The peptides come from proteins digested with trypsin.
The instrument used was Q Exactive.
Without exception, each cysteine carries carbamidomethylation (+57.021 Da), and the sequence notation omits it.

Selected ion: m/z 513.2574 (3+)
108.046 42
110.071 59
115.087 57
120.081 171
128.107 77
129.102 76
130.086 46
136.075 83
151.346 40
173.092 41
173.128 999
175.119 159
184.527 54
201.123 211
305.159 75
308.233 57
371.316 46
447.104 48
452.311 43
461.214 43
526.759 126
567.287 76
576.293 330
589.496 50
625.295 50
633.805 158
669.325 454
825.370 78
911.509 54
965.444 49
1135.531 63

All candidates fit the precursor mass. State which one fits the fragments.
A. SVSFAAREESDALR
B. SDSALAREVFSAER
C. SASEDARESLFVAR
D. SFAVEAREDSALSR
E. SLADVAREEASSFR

Candidate E: SLADVAREEASSFR. Counting the matched b and y ions gives 1 for A, 2 for B, 1 for C, 2 for D and 8 for E.

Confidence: confident
Peak identities:
Imm-F 120.081
a_2 173.128
y_1 175.119
b_2 201.123
y_2-NH3 305.159
y_9^2+ 526.759
y_5 567.287
y_10^2+ 576.293
y_11-NH3^2+ 625.295
y_11^2+ 633.805
y_12^2+ 669.325
y_7 825.370